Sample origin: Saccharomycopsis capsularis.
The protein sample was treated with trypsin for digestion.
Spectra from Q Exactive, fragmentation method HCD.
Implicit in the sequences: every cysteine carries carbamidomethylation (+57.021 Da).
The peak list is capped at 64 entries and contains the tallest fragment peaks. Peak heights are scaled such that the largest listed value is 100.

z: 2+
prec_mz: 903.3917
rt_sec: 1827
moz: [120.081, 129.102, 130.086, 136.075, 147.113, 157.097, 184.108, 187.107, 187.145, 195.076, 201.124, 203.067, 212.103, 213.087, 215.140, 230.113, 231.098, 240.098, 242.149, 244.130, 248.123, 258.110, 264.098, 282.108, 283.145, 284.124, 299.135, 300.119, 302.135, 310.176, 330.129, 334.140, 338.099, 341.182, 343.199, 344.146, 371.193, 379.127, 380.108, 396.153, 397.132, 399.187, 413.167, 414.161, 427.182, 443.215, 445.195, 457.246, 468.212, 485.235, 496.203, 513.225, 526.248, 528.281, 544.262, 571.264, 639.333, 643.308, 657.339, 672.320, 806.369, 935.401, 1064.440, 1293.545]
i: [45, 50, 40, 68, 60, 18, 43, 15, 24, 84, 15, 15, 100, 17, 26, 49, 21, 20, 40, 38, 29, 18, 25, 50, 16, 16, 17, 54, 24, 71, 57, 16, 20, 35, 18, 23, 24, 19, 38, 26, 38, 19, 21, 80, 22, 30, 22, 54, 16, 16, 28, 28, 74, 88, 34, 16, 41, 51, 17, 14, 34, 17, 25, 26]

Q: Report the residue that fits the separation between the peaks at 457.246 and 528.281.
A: Difference 71.035, in line with alanine (A) (residue mass 71.037).

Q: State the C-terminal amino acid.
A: Residue: lysine (K).

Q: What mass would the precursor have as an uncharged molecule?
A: The neutral mass is 1804.769 Da, from (m/z − 1.00728) × 2.

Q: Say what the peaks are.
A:
y_1+ +K	147.11
y_2+ +Y	310.18
y_3+ +F	457.25
y_4+ +A	528.28
y_5+ +N[Deamidated]	643.31
y_6+ +Y	806.37
y_7++ +E	468.21
b_2+ +NP	212.10
b_3+ +S	299.14
y_1-H2O+	129.10
y_1-NH3+	130.09
b_2-NH3+	195.08
b_3-NH3+	282.11
a_2+	184.11
internal N[Deamidated]AF	334.14
immonium F	120.08
immonium Y	136.08

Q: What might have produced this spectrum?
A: NPSEVTQDEYN[Deamidated]AFYK
Match probability: 99%